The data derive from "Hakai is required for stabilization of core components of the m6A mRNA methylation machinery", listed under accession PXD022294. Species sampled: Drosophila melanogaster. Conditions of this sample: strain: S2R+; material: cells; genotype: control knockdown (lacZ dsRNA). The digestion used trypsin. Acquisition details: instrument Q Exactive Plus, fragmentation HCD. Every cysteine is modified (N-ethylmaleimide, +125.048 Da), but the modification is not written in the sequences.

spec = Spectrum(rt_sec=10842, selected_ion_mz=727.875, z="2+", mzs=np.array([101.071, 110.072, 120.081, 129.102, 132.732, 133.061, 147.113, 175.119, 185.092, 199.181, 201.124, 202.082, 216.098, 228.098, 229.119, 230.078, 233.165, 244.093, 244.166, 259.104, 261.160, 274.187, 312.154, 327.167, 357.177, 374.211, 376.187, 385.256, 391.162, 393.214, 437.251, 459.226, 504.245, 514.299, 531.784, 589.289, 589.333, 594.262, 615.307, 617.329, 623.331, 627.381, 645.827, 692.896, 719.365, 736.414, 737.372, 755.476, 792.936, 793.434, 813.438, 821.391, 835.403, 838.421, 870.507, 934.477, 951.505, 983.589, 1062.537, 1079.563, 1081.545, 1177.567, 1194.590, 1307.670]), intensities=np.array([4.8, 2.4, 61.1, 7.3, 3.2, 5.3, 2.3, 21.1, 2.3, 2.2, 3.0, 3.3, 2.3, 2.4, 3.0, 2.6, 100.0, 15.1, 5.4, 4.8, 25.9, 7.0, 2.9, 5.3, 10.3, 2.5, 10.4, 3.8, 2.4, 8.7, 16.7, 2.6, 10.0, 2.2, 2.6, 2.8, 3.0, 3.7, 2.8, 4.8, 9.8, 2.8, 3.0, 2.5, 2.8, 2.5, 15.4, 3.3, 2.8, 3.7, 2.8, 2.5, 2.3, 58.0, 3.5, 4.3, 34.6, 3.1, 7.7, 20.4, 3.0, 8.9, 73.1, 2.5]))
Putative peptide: FIDQLTNWYVR
ID confidence: near certain, 99%
Modified residues: none
Molecular formula: C69H99N17O18
Bond coverage: 10 of 10
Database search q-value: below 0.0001
Protein's organism: Drosophila melanogaster
Order not fixed by the main ion series: none
Peak annotations: imm(Q) 101.071 | imm(F) 120.081 | y1 175.119 | internal ID-CO 201.124 | internal TN 216.098 | internal ID 229.119 | a2 233.165 | internal DQ 244.093 | b2 261.160 | y2 274.187 | internal IDQ 357.177 | b3 376.187 | y3 437.251 | b4 504.245 | y9-NH3^2 589.289 | a5 589.333 | b5 617.329 | y4 623.331 | y10-NH3^2 645.827 | parent-NH3^2 719.365 | y5 737.372 | y6-NH3 821.391 | y6 838.421 | y7-NH3 934.477 | y7 951.505 | y8-NH3 1062.537 | y8 1079.563 | y9-NH3 1177.567 | y9 1194.590 | y10 1307.670